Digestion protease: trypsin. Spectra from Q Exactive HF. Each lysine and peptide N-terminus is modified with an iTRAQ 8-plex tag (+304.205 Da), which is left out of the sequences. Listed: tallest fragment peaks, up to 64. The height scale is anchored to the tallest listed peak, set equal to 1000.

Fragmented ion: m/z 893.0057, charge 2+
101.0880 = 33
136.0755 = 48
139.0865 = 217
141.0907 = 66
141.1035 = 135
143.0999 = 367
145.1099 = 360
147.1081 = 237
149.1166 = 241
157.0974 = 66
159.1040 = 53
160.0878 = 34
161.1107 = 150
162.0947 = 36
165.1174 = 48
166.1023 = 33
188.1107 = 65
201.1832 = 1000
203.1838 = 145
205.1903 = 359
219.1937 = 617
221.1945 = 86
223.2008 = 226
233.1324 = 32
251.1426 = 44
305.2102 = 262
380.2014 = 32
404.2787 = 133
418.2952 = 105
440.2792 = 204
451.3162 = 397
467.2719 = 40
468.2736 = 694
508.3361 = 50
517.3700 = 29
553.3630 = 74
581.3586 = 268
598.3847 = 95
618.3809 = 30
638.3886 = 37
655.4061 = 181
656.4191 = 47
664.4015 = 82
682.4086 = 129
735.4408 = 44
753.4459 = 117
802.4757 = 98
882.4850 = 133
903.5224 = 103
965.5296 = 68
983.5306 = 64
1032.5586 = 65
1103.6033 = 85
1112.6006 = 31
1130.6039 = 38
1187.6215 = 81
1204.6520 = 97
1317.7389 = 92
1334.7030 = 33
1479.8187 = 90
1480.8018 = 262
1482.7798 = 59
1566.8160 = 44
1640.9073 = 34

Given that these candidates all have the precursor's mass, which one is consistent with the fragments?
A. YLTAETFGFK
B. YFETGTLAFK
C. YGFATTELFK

A - YLTAETFGFK.

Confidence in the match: 99%
Peak assignments: 136.0755 imm(Y), 305.2102 whole tag, 440.2792 a1, 451.3162 y1, 468.2736 b1, 553.3630 a2, 581.3586 b2, 598.3847 y2, 638.3886 y3-NH3, 655.4061 y3, 664.4015 b3-H2O, 682.4086 b3, 735.4408 b4-H2O, 753.4459 b4, 802.4757 y4, 882.4850 b5, 903.5224 y5, 965.5296 b6-H2O, 983.5306 b6, 1032.5586 y6, 1103.6033 y7, 1112.6006 b7-H2O, 1130.6039 b7, 1187.6215 b8, 1204.6520 y8, 1317.7389 y9, 1334.7030 b9